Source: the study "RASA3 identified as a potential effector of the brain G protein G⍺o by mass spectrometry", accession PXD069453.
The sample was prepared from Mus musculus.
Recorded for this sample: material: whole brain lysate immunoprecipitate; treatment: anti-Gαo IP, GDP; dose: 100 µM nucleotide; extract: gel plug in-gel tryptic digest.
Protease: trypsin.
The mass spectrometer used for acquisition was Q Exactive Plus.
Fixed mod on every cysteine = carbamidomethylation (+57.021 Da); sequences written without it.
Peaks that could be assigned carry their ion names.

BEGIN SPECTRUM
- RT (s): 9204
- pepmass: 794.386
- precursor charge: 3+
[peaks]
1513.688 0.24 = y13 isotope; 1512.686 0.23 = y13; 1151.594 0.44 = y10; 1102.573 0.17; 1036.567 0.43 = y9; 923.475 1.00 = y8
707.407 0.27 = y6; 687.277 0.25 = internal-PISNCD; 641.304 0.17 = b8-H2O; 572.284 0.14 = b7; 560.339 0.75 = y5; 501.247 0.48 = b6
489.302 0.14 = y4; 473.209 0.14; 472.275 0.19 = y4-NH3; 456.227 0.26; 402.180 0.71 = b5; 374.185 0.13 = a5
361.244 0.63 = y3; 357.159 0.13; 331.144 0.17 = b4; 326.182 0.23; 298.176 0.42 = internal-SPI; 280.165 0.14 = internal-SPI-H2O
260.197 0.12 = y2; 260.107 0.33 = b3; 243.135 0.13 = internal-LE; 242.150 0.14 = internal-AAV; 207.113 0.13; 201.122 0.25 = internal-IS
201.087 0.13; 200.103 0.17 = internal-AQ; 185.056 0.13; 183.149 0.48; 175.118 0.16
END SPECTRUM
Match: AGMAAVASPISNCDLESFAQTLK
Match confidence: confident
Modified residues: only the fixed ones
Elemental formula: C101H165N27O35S2
Theoretical neutral mass: 2380.1403 Da
Explained intensity: 80%
Bond coverage: 14 of 22
From protein: Long-chain fatty acid transport protein 4 (Slc27a4, Q91VE0)
Organism: Mus musculus
Precursor neutral mass: 2380.136 Da
Order taken from the database: A1-M3, S8-I10, S11-C13, E16-S17, L22-K23